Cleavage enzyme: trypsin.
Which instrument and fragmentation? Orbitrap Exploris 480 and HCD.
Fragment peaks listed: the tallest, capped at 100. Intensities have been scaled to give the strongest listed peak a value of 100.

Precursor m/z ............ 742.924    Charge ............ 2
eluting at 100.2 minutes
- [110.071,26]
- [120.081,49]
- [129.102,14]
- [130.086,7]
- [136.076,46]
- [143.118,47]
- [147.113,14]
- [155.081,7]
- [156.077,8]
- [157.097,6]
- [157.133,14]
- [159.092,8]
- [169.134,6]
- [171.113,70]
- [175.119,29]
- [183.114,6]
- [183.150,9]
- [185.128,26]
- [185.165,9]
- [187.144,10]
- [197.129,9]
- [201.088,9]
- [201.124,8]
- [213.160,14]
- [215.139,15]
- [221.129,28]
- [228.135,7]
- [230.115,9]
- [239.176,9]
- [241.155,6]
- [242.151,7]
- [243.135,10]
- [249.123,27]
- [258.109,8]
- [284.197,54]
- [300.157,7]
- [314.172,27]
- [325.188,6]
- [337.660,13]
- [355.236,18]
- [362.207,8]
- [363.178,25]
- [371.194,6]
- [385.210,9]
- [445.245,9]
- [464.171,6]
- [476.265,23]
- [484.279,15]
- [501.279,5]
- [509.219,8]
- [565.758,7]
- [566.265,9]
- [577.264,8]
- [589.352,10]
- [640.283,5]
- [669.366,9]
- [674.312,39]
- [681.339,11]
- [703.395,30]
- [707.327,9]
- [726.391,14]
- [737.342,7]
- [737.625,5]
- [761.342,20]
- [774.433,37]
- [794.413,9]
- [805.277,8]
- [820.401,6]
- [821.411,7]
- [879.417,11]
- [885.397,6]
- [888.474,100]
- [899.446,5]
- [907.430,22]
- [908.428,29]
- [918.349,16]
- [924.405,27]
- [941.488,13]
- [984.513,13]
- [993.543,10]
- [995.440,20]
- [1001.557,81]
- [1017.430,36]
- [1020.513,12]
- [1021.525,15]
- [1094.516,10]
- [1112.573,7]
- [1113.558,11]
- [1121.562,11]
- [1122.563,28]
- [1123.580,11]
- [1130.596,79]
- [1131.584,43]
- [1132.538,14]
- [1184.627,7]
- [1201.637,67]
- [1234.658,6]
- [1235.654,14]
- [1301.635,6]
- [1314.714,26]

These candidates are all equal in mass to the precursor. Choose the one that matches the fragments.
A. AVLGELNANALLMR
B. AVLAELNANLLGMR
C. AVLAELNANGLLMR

Answer: B
Matched b and y ions per candidate: 5 for A, 16 for B and 14 for C.

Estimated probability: 90%
Peaks accounted for:
| m/z | ion |
|---|---|
| 143.118 | a2 |
| 157.133 | int. LA-CO |
| 171.113 | b2 |
| 175.119 | y1 |
| 185.128 | int. LA |
| 185.165 | int. VL-CO |
| 201.088 | int. AE |
| 213.160 | int. VL |
| 215.139 | int. EL-CO |
| 228.135 | int. LN |
| 243.135 | int. EL |
| 284.197 | b3 |
| 314.172 | int. LAE |
| 355.236 | b4 |
| 363.178 | y3 |
| 476.265 | y4 |
| 484.279 | b5 |
| 501.279 | y9++ |
| 589.352 | y5 |
| 703.395 | y6 |
| 774.433 | y7 |
| 888.474 | y8 |
| 984.513 | y9-NH3 |
| 1001.557 | y9 |
| 1112.573 | y10-H2O |
| 1113.558 | y10-NH3 |
| 1130.596 | y10 |
| 1184.627 | y11-NH3 |
| 1201.637 | y11 |
| 1314.714 | y12 |